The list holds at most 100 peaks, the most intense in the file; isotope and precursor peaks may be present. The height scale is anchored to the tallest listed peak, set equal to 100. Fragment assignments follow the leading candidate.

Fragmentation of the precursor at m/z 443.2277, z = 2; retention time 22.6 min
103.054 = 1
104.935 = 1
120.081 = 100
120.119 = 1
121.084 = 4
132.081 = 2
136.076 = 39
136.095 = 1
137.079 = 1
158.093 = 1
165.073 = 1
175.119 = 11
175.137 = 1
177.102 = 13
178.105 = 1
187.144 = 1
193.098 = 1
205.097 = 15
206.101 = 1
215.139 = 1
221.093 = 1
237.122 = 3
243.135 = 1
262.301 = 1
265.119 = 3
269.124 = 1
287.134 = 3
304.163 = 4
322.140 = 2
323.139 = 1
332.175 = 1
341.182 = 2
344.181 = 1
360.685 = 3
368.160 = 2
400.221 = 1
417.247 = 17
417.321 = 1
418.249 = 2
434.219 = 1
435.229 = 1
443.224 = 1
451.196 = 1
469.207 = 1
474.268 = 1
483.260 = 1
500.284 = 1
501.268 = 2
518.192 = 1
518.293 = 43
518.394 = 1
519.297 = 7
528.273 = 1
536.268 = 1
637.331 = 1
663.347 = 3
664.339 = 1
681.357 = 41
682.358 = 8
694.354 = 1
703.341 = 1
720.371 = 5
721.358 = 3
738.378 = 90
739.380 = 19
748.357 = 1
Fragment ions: 175.12 = y1; 304.16 = y2; 417.25 = y3; 518.29 = y4; 681.36 = y5; 341.18 = y5 2+; 738.38 = y6; 205.10 = b2; 368.16 = b3; 469.21 = b4; 158.09 = y1-NH3; 287.13 = y2-NH3; 400.22 = y3-NH3; 500.28 = y4-H2O; 501.27 = y4-NH3; 663.35 = y5-H2O; 332.18 = y5-H2O 2+; 720.37 = y6-H2O; 721.36 = y6-NH3; 360.69 = y6-H2O 2+; 451.20 = b4-H2O; 177.10 = a2; 434.22 = parent-H2O 2+; 443.22 = parent 2+; 187.14 = int(TL-CO); 193.10 = int(GY-CO); 215.14 = int(TL); 221.09 = int(GY); 237.12 = int(YT-CO); 243.14 = int(LE); 265.12 = int(YT); 322.14 = int(GYT); 344.18 = int(TLE); 120.08 = imm F; 136.08 = imm Y; 121.08 = imm F M+1; 137.08 = imm Y M+1; 178.11 = a2 M+1; 206.10 = b2 M+1; 418.25 = y3 M+1; 519.30 = y4 M+1; 682.36 = y5 M+1; 739.38 = y6 M+1
Putative IDs:
- FGYTLER (firm)
Modifications: none
Chemical formula: C41H60N10O12
Bonds covered: 6 of 6
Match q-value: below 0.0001
From protein: beta-N-acetylhexosaminidase (Amuc_1032, B2UQX3)
Location: 479-485
Observed mass: 884.441 Da
Residues whose order the peaks leave open: none

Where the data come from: The sample under study is from Akkermansia muciniphila ATCC BAA-835. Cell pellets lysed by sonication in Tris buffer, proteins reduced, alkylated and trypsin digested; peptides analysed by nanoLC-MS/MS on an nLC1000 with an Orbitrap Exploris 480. Experimental condition: strain: MucT (ATCC BAA-835); material: cells; medium: basal medium; treatment: vehicle control; time: 21 h. For digestion, trypsin was used. MS2 spectra: HCD, acquired on Orbitrap Exploris 480.